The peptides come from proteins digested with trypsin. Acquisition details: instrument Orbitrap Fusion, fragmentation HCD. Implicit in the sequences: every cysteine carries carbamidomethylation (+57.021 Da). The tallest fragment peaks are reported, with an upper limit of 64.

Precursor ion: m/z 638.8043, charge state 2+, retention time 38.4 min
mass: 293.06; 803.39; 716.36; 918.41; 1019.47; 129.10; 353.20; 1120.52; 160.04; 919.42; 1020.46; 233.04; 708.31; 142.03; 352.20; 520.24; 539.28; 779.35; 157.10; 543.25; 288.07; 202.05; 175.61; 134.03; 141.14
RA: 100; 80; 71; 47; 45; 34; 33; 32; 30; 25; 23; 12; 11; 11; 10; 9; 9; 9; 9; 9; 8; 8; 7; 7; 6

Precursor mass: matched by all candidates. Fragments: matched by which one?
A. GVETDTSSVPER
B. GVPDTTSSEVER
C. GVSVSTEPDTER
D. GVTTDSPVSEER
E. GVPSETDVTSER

Answer: D
b and y ions that find a matching peak: 2 for A, 2 for B, 3 for C, 7 for D and 2 for E.

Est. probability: 99%
Annotated peaks: 520.24 y4, 716.36 y6, 803.39 y7, 918.41 y8, 1019.47 y9, 1120.52 y10, 157.10 b2, 129.10 a2